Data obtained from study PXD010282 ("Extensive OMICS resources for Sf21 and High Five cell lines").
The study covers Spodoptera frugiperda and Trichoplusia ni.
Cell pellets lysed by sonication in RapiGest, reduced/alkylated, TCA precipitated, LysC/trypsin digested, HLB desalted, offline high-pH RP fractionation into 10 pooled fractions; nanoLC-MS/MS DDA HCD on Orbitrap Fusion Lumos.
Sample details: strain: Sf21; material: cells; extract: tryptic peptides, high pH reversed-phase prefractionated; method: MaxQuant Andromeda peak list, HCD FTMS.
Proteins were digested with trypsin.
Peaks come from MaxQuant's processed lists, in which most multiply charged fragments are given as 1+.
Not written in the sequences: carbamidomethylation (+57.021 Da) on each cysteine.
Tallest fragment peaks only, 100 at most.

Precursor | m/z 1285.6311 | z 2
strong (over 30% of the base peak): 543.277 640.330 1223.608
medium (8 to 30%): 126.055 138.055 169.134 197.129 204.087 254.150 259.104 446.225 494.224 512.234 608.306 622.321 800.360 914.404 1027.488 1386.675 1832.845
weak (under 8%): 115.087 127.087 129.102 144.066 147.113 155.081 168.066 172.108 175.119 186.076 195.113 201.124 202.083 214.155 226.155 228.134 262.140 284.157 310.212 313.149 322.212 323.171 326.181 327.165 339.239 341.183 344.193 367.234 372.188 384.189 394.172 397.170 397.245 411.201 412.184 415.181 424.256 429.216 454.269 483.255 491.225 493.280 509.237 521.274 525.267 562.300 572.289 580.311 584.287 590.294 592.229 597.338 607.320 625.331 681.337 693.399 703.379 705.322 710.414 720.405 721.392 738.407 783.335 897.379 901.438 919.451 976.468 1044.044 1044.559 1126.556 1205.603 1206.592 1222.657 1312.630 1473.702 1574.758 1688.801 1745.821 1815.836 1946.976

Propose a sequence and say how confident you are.
SNGLGPVLSGNTSYPVINCPPPSDK
Confidence in the match: 0.99

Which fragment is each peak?
m/z 127.087: int(GP-28)
m/z 129.102: y1-18
m/z 147.113: y1
m/z 155.081: int(GP)
m/z 169.134: int(PV-28)
m/z 195.113: int(PP)
m/z 197.129: int(PV)
m/z 201.124: int(LS)
m/z 202.083: b2
m/z 228.134: int(IN)
m/z 254.150: int(GPV)
m/z 259.104: b3
m/z 262.140: y2
m/z 310.212: int(PVL)
m/z 344.193: a4
m/z 367.234: int(LGPV)
m/z 372.188: b4
m/z 397.170: int(PPSD)
m/z 397.245: int(PVLS)
m/z 411.201: b5-18
m/z 412.184: b5-17
m/z 424.256: int(PVIN)
m/z 446.225: y4
m/z 454.269: int(PVLSG)
m/z 494.224: int(PPPSD)
m/z 509.237: b6-17
m/z 525.267: y5-18
m/z 543.277: y5
m/z 584.287: int(PVINC)
m/z 597.338: a7
m/z 607.320: b7-18
m/z 608.306: b7-17
m/z 622.321: y6-18
m/z 625.331: b7
m/z 640.330: y6
m/z 681.337: int(PVINCP)
m/z 720.405: b8-18
m/z 721.392: b8-17
m/z 783.335: y7-17
m/z 800.360: y7
m/z 897.379: y8-17
m/z 914.404: y8
m/z 1027.488: y9
m/z 1126.556: y10
m/z 1205.603: y11-18
m/z 1206.592: y11-17
m/z 1223.608: y11
m/z 1386.675: y12
m/z 1473.702: y13
m/z 1574.758: y14
m/z 1688.801: y15
m/z 1745.821: y16
m/z 1815.836: y17-17
m/z 1832.845: y17

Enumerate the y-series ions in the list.
y1, y2, y4, y5, y6, y7, y8, y9, y10, y11, y12, y13, y14, y15, y16 and y17.

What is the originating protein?
SFRICE_003980 (SFRICE_003980, A0A2H1WCU2, Spodoptera frugiperda), residues 397 to 421; number of other genes with the same peptide: 2.